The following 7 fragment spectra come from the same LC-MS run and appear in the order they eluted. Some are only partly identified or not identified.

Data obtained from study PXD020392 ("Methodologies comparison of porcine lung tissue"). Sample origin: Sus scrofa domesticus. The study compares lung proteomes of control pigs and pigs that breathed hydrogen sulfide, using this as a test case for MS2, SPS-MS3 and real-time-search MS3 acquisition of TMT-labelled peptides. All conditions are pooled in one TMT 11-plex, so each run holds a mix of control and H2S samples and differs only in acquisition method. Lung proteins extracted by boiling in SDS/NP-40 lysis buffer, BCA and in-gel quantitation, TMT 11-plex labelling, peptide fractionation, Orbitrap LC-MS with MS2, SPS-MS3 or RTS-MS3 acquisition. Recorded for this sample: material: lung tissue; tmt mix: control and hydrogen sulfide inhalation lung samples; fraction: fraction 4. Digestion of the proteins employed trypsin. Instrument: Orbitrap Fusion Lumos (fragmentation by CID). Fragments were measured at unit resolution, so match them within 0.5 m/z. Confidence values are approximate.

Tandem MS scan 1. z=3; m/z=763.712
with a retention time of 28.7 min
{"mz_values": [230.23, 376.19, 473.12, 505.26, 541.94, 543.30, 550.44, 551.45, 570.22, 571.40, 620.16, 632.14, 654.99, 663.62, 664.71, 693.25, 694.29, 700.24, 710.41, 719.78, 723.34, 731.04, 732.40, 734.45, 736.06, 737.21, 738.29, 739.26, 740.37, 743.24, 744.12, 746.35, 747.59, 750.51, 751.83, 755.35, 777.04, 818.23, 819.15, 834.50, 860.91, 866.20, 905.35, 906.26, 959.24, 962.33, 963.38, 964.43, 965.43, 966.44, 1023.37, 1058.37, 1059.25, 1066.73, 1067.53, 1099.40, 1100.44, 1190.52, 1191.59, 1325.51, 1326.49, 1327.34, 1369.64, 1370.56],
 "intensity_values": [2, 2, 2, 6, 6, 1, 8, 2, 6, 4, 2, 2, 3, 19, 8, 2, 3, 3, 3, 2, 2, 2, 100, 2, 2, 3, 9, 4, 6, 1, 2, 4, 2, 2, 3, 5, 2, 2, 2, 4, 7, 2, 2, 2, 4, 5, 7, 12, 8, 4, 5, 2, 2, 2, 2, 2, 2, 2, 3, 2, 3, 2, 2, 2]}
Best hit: (+229.16)-SGPVPAPEPEHGSGQC(+57.02)GGAIR
Certainty: near certain, 99%
Cleavages seen: 5 of 20
Protein: Junctional cadherin 5 associated (JCAD, A0A8D1RT29)
Interpreted peaks: 663.62 [y13(2+)], 964.43 [b8], 738.29 [b6], 550.44 [y11(2+)], 965.43 [b8 iso1], 570.22 [b4], 962.33 [y10], 739.26 [b6 iso1], 1190.52 [b10], 1099.40 [y11], 1325.51 [y13]

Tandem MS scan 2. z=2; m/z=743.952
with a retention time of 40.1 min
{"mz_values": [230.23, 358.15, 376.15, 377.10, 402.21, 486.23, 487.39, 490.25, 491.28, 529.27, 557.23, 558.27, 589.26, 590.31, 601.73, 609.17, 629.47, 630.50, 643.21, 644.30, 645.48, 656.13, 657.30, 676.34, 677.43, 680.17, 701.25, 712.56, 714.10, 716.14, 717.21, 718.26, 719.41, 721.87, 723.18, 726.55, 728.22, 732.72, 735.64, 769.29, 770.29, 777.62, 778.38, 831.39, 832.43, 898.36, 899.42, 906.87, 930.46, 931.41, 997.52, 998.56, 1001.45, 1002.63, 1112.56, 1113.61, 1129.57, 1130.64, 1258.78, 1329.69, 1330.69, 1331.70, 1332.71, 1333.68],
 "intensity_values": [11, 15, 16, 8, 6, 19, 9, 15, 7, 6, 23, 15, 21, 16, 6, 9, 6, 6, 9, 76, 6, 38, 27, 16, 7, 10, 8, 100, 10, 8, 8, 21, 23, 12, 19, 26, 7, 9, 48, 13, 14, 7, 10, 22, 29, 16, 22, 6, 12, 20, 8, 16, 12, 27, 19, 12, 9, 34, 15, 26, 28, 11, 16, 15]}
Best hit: (+229.16)-QQIIDAVNK(+229.16)
Certainty: very likely, 95%
Cleavages seen: 6 of 8
Interpreted peaks: 712.56 [b4], 589.26 [y3], 1112.56 [y8-NH3], 486.23 [b2], 898.36 [b6], 376.15 [y1], 358.15 [b1], 490.25 [y2], 1001.45 [y7], 1113.61 [y8-NH3 iso1], 1129.57 [y8], 997.52 [b7]

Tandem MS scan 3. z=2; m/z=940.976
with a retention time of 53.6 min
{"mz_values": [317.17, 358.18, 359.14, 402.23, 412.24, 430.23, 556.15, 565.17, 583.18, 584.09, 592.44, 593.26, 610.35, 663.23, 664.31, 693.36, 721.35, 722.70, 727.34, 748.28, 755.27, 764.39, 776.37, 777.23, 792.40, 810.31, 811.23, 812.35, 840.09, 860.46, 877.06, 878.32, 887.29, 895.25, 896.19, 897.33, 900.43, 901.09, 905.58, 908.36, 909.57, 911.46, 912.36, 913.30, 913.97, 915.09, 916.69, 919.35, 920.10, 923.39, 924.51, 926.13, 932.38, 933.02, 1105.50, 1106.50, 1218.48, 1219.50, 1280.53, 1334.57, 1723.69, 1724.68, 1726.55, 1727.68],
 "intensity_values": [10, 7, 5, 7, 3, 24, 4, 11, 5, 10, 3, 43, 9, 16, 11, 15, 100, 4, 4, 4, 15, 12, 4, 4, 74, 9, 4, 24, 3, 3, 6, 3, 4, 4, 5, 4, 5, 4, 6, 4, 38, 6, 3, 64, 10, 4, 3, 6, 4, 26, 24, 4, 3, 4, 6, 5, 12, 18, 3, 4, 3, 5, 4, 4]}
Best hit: (+229.16)-GNFDITC(+57.02)NQLQSVR
Certainty: toss-up, 60%
Interpreted peaks: 663.23 [b4], 1218.48 [y10], 584.09 [y5-H2O], 1105.50 [y9], 1106.50 [y9 iso1], 748.28 [a5], 776.37 [b5], 860.46 [b6-NH3]

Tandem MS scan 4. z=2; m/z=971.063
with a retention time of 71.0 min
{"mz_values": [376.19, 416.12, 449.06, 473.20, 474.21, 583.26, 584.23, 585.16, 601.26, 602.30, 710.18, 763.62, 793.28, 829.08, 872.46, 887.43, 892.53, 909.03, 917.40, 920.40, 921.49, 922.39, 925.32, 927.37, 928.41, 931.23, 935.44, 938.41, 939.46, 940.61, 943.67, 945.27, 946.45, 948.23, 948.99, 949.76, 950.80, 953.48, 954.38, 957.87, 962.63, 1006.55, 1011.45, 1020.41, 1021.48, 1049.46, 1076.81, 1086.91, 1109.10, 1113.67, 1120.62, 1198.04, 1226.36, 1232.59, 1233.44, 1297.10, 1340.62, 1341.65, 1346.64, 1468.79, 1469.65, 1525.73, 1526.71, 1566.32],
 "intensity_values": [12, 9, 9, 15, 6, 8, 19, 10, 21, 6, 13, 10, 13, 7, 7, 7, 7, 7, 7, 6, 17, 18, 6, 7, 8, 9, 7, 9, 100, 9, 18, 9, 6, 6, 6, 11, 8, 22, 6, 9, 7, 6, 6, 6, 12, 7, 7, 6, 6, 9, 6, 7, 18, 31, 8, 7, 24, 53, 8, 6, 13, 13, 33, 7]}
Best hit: (+229.16)-WPTSGQLLLDQPK(+229.16)
Certainty: very likely, 90%
Cleavages seen: 4 of 12
Interpreted peaks: 1340.62 [b10], 601.26 [y3], 584.23 [y3-NH3], 473.20 [y2], 1525.73 [y12], 376.19 [y1], 763.62 [y12(2+)], 585.16 [y3-NH3 iso1], 416.12 [b1], 583.26 [y3-H2O], 602.30 [y3 iso1], 1468.79 [b11], 474.21 [y2 iso1]

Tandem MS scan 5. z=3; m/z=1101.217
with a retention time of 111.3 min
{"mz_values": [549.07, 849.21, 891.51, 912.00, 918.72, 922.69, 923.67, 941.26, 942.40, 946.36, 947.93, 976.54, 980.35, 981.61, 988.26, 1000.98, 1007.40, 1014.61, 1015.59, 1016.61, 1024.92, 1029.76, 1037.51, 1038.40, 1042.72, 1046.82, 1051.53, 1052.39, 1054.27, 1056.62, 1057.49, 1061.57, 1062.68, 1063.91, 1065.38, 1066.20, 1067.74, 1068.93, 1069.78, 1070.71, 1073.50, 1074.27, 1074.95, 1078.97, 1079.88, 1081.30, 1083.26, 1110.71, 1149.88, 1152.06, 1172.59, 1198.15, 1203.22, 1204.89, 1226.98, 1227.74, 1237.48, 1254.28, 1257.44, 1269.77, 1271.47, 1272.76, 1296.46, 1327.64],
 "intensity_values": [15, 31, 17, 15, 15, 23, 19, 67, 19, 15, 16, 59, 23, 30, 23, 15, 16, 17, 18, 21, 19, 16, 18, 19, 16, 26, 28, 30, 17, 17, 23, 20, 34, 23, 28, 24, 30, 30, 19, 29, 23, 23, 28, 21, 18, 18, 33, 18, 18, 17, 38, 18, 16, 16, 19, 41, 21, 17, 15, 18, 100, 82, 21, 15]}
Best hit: (+229.16)-GFAFVEYEVPEAAQLALEQMNSVM(+15.99)LGGR
Certainty: toss-up, 60%
Interpreted peaks: 1271.47 [b9], 941.26 [b15(2+)], 976.54 [b16(2+)], 1172.59 [b8], 849.21 [y8], 1065.38 [y20(2+)], 980.35 [y9], 1237.48 [y11], 1226.98 [b20(2+)], 549.07 [y5], 1327.64 [b22(2+)]

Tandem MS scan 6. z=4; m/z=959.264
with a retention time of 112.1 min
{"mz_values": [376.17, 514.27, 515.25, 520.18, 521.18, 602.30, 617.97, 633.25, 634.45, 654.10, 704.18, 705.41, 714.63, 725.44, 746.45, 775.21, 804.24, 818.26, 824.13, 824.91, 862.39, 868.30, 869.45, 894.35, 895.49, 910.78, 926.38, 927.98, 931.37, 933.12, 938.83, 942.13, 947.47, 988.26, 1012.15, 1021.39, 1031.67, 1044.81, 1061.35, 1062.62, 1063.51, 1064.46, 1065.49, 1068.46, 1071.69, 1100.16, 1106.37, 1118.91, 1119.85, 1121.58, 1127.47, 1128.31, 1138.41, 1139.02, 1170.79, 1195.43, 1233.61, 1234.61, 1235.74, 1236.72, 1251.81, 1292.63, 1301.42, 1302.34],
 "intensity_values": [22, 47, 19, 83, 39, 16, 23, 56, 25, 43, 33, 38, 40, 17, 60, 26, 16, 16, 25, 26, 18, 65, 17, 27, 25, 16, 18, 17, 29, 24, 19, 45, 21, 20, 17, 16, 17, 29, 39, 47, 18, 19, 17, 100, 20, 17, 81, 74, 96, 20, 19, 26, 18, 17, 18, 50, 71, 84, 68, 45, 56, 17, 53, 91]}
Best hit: (+229.16)-GGAVPIGIGIGNADITEM(+15.99)QTISFIPDFAVAIPTFR
Certainty: very likely, 90%
Cleavages seen: 10 of 34
Interpreted peaks: 520.18 [y4], 1233.61 [y11], 633.25 [y5], 1301.42 [b24(2+)], 514.27 [b4], 521.18 [y4 iso1], 894.35 [b8], 634.45 [y5 iso1], 947.47 [b18-H2O(2+)], 1121.58 [b11], 515.25 [b4 iso1], 1127.47 [b21(2+)], 1064.46 [b10], 1100.16 [y19(2+)], 1021.39 [y9]

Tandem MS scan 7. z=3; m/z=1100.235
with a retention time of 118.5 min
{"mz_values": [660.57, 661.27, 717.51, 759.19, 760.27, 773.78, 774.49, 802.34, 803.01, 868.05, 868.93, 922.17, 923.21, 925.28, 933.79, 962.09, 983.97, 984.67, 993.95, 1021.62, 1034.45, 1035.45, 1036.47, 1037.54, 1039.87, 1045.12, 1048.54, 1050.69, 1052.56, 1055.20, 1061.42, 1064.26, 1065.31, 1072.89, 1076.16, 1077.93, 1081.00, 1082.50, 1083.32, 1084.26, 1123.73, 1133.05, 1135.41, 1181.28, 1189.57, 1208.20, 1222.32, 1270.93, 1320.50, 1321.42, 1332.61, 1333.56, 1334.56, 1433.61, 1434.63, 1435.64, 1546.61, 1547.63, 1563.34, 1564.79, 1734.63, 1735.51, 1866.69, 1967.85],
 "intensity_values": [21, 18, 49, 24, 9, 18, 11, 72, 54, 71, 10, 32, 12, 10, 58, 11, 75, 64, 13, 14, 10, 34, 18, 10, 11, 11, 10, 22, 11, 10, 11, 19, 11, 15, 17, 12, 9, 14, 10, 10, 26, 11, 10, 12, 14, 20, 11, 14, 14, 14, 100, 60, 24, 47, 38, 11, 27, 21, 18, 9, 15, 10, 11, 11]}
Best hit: (+229.16)-SELSGNFEQVILGMMTPTVLYDVQELR
Certainty: very likely, 90%
Cleavages seen: 8 of 26
Interpreted peaks: 1332.61 [y11], 983.97 [b16(2+)], 802.34 [b13(2+)], 868.05 [b14(2+)], 1333.56 [y11 iso1], 933.79 [y16(2+) or b15(2+)], 717.51 [y12(2+) or b11(2+)], 1433.61 [y12 or b11], 1035.45 [y8], 922.17 [y7], 1546.61 [b12 or y13-H2O], 759.19 [y6], 1036.47 [y8 iso1], 773.78 [y13-H2O(2+) or b12(2+)], 1734.63 [b14 or y15-H2O], 1189.57 [b20(2+)], 1320.50 [b10], 1321.42 [b10 iso1], 923.21 [y7 iso1], 1039.87 [y18(2+)], 1133.05 [b19(2+)], 1564.79 [y13], 760.27 [y6 iso1]